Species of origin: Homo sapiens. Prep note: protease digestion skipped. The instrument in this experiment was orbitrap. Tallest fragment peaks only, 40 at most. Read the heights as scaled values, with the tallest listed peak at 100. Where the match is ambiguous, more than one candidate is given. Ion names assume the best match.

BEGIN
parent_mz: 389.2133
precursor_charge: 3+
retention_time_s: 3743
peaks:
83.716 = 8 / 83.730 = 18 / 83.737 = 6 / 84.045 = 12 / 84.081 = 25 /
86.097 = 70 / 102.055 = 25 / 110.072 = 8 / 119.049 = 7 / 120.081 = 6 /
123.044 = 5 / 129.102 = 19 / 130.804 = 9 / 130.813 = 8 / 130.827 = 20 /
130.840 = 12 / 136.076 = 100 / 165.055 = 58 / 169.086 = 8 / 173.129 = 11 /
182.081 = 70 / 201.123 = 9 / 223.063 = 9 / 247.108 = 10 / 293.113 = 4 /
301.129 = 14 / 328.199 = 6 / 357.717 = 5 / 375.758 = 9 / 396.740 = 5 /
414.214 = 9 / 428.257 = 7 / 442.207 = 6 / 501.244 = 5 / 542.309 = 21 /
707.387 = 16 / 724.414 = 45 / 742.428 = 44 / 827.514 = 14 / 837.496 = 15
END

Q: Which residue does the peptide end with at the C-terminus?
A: Tyrosine [Y].

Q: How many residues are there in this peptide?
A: The peptide is 9 residues long.

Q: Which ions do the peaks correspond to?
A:
mz,ion
84.05,imm(E-H2O)
84.08,imm(K-NH3)
86.10,imm(L/I)
102.06,imm(E)
110.07,imm(H)
136.08,imm(Y)
173.13,IS-CO internal
182.08,y1
201.12,IS internal
293.11,y2-H2O
301.13,YH internal
328.20,b5²⁺
414.21,IYH internal
428.26,b7²⁺
501.24,YHIS internal
542.31,b4
724.41,b6-H2O
742.43,b6
837.50,b7-H2O

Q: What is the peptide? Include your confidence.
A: KIYHISLEY - secure

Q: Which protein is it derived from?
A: mRNA (2'-O-methyladenosine-N(6)-)-methyltransferase (PCIF1, Q9H4Z3), residues 363 to 371.

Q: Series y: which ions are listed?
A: y1.